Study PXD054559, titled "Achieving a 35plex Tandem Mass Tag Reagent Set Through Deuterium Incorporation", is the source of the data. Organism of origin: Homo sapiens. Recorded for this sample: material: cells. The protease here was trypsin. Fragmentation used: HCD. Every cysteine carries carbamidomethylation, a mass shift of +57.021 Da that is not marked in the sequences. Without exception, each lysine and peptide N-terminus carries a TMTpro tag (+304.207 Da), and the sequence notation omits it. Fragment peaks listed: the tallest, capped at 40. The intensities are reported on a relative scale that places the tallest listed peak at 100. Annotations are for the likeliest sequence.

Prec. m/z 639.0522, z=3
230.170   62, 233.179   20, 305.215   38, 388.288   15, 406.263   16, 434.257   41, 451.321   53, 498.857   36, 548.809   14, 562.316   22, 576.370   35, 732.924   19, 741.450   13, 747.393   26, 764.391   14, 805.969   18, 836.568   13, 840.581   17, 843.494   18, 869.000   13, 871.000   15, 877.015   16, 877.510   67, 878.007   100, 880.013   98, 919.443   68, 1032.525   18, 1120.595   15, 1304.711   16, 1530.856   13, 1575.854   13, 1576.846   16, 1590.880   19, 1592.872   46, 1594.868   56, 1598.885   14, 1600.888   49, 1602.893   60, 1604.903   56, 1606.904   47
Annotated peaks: y1 +K (451.321), y3^2 +LK (498.857), y8^2 (741.450), b1 +E (434.257), b2 +Q (562.316), b4 +GQ (747.393), b6 +GD (919.443), b7 +L (1032.525), b8^2 +K (732.924), y5-17^2 (576.370), a1 (406.263), tag ion (305.215)
Proposed peptide: EQGQGDLKK - 99%
Matched intensity: 30% | Cleavages seen: 6 of 8 | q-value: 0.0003 | Protein match: Signal recognition particle subunit SRP72 (SRP72, O76094) | Protein positions: 545-553